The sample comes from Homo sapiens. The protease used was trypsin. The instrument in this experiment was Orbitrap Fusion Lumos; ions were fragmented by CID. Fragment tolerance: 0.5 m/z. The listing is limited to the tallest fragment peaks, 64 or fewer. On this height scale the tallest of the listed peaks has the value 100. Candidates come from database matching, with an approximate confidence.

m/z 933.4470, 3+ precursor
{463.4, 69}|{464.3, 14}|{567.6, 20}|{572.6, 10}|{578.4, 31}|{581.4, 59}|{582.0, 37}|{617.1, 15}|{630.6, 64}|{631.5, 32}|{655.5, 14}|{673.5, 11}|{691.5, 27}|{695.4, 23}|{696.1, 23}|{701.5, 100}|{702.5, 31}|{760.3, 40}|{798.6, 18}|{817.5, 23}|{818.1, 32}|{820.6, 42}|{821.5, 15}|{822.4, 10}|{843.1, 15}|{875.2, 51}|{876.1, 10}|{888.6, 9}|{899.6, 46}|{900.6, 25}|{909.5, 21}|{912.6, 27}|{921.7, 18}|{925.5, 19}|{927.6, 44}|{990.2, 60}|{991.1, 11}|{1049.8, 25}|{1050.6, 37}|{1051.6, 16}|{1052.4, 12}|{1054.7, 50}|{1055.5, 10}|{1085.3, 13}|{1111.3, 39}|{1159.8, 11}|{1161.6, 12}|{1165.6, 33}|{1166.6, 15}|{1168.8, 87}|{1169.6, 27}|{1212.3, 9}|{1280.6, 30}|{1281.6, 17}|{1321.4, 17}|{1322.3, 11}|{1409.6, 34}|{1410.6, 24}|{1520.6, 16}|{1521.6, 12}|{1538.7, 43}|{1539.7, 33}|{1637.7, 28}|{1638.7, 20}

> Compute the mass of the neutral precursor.
Evaluating 3 × (m/z − 1.00728) gives 2797.319 Da.

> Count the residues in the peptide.
20 amino acid residues.

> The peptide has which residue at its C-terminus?
Residue: lysine (K).

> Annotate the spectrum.
y2: 463.4
y3: 578.4
y4: 691.5
y5: 820.6
y7: 1050.6
y8: 1165.6
y9: 1280.6
y10: 1409.6
y11: 1538.7
y12: 1637.7
y16^2+: 1049.8
y17^2+: 1085.3
y18^3+: 843.1
b4: 701.5
b5: 798.6
b6: 927.6
b8: 1161.6
b8^2+: 581.4
b10^2+: 695.4
b11^2+: 760.3
b12^2+: 817.5
b13^2+: 875.2
b15^2+: 990.2
b16^2+: 1054.7
b17^2+: 1111.3
b18^2+: 1168.8
b19^2+: 1212.3
b6-18: 909.5
y4-18 or a4: 673.5
b4 M+1: 702.5
y5 M+1: 821.5
y7 M+1: 1051.6
y8 M+1: 1166.6
y9 M+1: 1281.6
y10 M+1: 1410.6
y11 M+1: 1539.7
y12 M+1: 1638.7

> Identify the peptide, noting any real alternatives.
[Acetyl]-TEK[TMT6plex]APEPHVEEDDDDELDSK[TMT6plex]
Assignment confidence: secure